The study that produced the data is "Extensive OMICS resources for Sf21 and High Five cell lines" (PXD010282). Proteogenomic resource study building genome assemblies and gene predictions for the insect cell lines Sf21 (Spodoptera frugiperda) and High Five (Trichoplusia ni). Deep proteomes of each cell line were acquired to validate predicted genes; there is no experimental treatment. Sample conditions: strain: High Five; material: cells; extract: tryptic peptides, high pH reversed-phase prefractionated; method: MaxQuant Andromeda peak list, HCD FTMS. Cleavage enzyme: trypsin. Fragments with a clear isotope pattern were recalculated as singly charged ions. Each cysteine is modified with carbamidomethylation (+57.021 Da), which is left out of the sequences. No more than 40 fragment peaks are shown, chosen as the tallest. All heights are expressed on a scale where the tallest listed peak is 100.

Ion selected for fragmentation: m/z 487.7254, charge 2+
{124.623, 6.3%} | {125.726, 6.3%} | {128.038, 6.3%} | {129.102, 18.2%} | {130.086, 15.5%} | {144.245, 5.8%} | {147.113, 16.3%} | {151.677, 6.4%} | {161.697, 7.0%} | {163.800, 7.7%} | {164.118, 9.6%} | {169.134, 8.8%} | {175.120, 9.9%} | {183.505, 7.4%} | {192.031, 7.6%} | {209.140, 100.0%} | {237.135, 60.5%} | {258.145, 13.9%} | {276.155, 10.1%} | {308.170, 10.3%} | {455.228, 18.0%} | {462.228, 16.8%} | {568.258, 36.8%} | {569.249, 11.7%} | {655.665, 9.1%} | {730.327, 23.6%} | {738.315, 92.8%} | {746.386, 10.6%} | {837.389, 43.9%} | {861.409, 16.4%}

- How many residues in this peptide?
  A total of 8 residues.

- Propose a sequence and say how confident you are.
  HVAMEMEK (confident, 99%)

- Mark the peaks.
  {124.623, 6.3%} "?" | {125.726, 6.3%} "?" | {128.038, 6.3%} "?" | {129.102, 18.2%} "y1-H2O" | {130.086, 15.5%} "y1-NH3" | {144.245, 5.8%} "?" | {147.113, 16.3%} "y1" | {151.677, 6.4%} "?" | {161.697, 7.0%} "?" | {163.800, 7.7%} "?" | {164.118, 9.6%} "?" | {169.134, 8.8%} "?" | {175.120, 9.9%} "?" | {183.505, 7.4%} "?" | {192.031, 7.6%} "?" | {209.140, 100.0%} "a2" | {237.135, 60.5%} "b2" | {258.145, 13.9%} "y2-H2O" | {276.155, 10.1%} "y2" | {308.170, 10.3%} "b3" | {455.228, 18.0%} "?" | {462.228, 16.8%} "?" | {568.258, 36.8%} "b5" | {569.249, 11.7%} "?" | {655.665, 9.1%} "?" | {730.327, 23.6%} "?" | {738.315, 92.8%} "y6" | {746.386, 10.6%} "?" | {837.389, 43.9%} "y7" | {861.409, 16.4%} "?"

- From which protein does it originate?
  Nostrin isoform X1 (LOC113495724, A0A7E5VQ22, Trichoplusia ni), residues 146 to 153.